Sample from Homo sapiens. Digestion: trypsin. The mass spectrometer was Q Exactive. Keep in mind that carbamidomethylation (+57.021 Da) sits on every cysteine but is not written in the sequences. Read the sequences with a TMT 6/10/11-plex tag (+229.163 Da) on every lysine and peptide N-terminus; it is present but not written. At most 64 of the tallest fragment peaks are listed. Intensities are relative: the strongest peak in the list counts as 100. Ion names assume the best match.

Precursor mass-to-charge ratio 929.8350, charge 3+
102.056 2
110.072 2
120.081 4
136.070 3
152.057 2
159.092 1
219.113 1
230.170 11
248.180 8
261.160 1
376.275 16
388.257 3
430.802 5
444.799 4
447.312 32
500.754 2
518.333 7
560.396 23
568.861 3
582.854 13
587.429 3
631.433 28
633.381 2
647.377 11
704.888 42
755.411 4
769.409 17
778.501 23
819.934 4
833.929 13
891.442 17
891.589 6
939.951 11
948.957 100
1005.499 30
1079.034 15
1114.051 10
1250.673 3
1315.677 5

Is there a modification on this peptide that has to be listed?
No reportable modification.

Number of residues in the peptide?
18 residues long.

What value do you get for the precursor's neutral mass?
2786.483 Da, which is the difference m/z − 1.00728 multiplied by 3.

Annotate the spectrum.
376.275 is y1 +K | 447.312 is y2 +A | 560.396 is y3 +I | 631.433 is y4 +A | 778.501 is y5 +F | 891.589 is y6 +L | 1250.673 is y9 +EDD | 587.429 is b1 +K | 388.257 is b3^2+ +TS | 444.799 is b4^2+ +L | 518.333 is b5^2+ +F | 582.854 is b6^2+ +E | 647.377 is b7^2+ +E | 704.888 is b8^2+ +D | 769.409 is b9^2+ +E | 833.929 is b10^2+ +E | 891.442 is b11^2+ +D | 948.957 is b12^2+ +D | 1005.499 is b13^2+ +L | 1079.034 is b14^2+ +F | 939.951 is b12-18^2+ | 219.113 is int. FA | 261.160 is int. LF | 102.056 is Imm-E | 120.081 is Imm-F | 230.170 is whole tag

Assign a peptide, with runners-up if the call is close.
1) KTSLFEEDEEDDLFAIAK (99%)

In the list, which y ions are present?
y1, y2, y3, y4, y5, y6 and y9.